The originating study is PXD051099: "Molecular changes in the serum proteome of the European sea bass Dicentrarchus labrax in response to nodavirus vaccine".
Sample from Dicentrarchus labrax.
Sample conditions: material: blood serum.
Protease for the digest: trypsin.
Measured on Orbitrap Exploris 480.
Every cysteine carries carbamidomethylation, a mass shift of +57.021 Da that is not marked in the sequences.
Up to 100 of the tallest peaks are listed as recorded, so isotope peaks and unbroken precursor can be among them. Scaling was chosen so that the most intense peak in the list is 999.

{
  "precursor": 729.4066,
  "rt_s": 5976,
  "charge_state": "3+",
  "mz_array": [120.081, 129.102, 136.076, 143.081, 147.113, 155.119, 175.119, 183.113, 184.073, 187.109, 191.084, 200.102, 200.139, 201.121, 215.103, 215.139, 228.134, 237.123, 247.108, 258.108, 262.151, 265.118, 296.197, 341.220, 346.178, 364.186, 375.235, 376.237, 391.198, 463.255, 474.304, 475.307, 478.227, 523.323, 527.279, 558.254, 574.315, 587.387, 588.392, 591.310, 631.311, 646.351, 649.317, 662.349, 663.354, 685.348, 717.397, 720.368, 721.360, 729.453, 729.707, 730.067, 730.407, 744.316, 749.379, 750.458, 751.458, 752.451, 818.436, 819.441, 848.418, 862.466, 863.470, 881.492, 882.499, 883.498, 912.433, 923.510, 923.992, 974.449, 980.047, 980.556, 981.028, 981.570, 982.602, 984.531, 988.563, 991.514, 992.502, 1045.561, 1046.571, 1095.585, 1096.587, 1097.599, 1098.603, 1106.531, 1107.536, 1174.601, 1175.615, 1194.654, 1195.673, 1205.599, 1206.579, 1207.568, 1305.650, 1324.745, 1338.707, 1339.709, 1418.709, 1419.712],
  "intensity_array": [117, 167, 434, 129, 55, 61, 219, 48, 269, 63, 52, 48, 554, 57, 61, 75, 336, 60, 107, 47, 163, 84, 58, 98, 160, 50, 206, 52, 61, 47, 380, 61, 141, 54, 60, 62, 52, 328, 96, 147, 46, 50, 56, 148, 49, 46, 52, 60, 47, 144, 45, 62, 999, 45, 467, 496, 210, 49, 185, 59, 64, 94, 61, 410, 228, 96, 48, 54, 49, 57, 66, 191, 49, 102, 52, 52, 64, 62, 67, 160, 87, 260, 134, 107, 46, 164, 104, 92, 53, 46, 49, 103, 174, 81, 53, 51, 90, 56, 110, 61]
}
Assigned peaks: 175.119 [y1 +R], 391.198 [y3 +SE], 478.227 [y4 +S], 591.310 [y5 +L], 662.349 [y6 +A], 749.379 [y7 +S], 862.466 [y8 +I], 991.514 [y9 +E], 1106.531 [y10 +D], 1205.599 [y11 +V], 1418.709 [y13 +NV], 923.510 [y17^2], 980.047 [y18^2 +I], 228.134 [b2 +NI], 341.220 [b3 +I], 1324.745 [b12], 523.323 [b5-H2O], 200.139 [a2], 663.354 [y6 M+1], 863.470 [y8 M+1], 1107.536 [y10 M+1], 1419.712 [y13 M+1]
Assignment: NIITVVKNVVDEISALSSER
Chance of being right: 98%
Modified residues: none; Calculated mass: 2185.1954 Da; Mass error: +1.2 ppm; Bonds covered: 13 of 19; Protein: Vitellogenin domain-containing protein (apobb.1, A0A8C4GX89); Residues: 3733-3752; Precursor neutral mass: 2185.198 Da